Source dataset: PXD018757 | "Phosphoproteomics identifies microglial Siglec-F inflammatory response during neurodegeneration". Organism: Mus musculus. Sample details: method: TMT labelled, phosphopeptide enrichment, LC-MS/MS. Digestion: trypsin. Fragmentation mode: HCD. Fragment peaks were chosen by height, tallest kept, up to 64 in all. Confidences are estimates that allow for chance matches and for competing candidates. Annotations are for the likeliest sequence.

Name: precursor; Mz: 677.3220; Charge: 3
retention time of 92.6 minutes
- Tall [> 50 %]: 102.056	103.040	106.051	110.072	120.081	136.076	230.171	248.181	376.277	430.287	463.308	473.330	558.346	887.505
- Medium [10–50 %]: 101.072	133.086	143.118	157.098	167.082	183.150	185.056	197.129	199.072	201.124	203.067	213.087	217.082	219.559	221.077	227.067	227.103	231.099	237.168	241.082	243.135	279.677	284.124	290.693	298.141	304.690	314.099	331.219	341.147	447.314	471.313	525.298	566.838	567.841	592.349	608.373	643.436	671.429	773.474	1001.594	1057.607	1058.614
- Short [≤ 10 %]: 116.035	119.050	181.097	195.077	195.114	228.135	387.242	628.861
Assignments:
mz,ion
106.051,y1
221.077,y2
331.219,b1
430.287,b2
558.346,b3
671.429,b4
887.505,b6
1057.607,b8
203.067,y2-H2O
643.436,a4
101.072,Q immonium
102.056,E immonium
230.171,tag ion
Assignment: [+229.1629]-TVQLTDLGVS[+79.9663]DLEEDS, probability 95%
PTMs: a TMT 6/10/11-plex tag on the N-terminus and phosphorylation on S10
Formula: C79[13C]4H138N18[15N]O37P
Calculated mass: 2028.9343 Da
Bond coverage: 8 of 15
Protein's organism: Mus musculus
Order not fixed by the main ion series: T5-D6, L7-G8, V9-E14